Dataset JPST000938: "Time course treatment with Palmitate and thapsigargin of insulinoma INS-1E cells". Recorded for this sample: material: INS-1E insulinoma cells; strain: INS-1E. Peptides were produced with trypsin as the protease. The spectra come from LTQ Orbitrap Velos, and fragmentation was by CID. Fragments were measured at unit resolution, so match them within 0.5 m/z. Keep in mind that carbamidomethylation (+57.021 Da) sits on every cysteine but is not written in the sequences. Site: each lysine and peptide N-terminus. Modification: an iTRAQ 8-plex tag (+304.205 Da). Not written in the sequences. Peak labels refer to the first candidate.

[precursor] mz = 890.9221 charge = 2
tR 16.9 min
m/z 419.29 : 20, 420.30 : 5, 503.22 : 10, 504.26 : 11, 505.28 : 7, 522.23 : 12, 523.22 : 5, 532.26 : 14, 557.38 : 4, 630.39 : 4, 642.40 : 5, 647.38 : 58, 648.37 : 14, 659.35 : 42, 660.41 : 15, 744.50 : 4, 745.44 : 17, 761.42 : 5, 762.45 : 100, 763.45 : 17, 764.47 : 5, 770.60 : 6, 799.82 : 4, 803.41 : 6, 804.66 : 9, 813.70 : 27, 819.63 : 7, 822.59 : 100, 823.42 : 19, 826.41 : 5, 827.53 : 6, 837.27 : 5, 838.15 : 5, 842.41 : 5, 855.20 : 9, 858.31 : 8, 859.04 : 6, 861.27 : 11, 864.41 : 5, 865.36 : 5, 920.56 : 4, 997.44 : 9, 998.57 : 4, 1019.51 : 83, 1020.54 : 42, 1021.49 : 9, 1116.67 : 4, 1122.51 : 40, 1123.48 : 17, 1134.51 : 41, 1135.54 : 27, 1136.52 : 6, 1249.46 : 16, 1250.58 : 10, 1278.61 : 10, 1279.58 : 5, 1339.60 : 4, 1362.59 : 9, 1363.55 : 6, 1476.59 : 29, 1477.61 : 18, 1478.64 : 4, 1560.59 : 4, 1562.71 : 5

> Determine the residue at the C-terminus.
The residue is histidine (H).

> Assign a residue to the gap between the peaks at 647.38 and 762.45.
With a residue mass of 115.03, aspartate (D) matches the gap of 115.07.

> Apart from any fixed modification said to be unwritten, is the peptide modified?
None.

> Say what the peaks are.
503.22 (y4) | 659.35 (y5 +R) | 861.27 (y7 +SD) | 1019.51 (y9 +GT) | 1134.51 (y10 +D) | 1249.46 (y11 +D) | 1362.59 (y12 +I) | 419.29 (b1 +N) | 532.26 (b2 +I) | 647.38 (b3 +D) | 762.45 (b4 +D) | 920.56 (b6 +GT) | 1122.51 (b8 +SD) | 1278.61 (b9 +R) | 813.70 (b12^2+ +PYS) | 642.40 (y5-NH3) | 630.39 (b3-NH3) | 744.50 (b4-H2O) | 745.44 (b4-NH3) | 504.26 (a2) | 420.30 (b1 13C) | 648.37 (b3 13C) | 660.41 (y5 13C) | 763.45 (b4 13C) | 1020.54 (y9 13C) | 1123.48 (b8 13C) | 1135.54 (y10 13C) | 1250.58 (y11 13C) | 1279.58 (b9 13C) | 1363.55 (y12 13C)

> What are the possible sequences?
NIDDGTSDRPYSH, probability 99%